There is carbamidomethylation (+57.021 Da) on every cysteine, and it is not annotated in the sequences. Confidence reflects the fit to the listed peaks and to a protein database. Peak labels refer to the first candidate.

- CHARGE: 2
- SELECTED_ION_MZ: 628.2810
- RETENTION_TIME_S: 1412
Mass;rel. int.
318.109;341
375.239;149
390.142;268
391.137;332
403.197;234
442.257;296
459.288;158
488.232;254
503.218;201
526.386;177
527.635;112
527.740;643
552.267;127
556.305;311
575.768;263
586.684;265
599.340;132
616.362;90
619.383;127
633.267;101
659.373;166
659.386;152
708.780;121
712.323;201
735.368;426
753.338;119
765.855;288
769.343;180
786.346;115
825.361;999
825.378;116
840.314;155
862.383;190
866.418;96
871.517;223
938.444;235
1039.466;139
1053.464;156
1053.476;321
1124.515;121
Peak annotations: y7 at 825.361; b3 at 318.109; y9 at 1053.476; y2 at 390.142; y8 at 938.444; y3 at 503.218; y10 at 1124.515; b8 at 753.338; b9 at 866.418
Plausible peptides:
1. MADIGGHAIY[+79.9663]K: confident, 99%
Modified residues: phosphorylation on Y10 | Formula: C52H83N14O18PS | Calculated monoisotopic mass: 1254.5468 Da | Precursor mass error: +0.5 ppm | Matched intensity: 30% | Backbone bonds with an ion: 6 of 10 | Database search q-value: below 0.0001 | Protein: Polyphosphoinositide phosphatase (FIG4, Q92562) | Protein's organism: Homo sapiens | Precursor neutral mass: 1254.547 Da | Stretches of unproven order: G5-A8, Y10-K11

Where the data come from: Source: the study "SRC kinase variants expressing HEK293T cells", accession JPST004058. Organism of origin: Homo sapiens. Sample details: strain: HEK293T; material: cell lysate; extract: TiO2 phosphopeptide enrichment. Protease used: trypsin.